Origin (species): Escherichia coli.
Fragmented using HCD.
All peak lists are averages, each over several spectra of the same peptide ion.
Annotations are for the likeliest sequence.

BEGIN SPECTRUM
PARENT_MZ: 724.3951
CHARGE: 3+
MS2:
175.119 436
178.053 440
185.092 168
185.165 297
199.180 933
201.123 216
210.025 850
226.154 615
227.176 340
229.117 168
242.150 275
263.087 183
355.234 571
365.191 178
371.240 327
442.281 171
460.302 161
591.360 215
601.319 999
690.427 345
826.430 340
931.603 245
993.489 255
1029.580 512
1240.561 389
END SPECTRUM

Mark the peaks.
601.319	y5
199.180	a2
226.154	internal PK
355.234	b3
1240.561	y11
690.427	b6
826.430	y7
227.176	b2
242.150	internal IQ
931.603	b8
201.123	internal LD-CO
591.360	b5
263.087	y2
365.191	y6++
185.092	internal SP
229.117	internal LD

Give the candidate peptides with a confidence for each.
IIQVHVKIPDDSPQPKLDE
Assignment confidence: firm
Next best: none in contention

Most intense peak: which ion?
m/z: 601.319 | Ion: y5 | Description: the last 5 residues (PKLDE), charge 1+

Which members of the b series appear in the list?
b2, b3, b5, b6 and b8.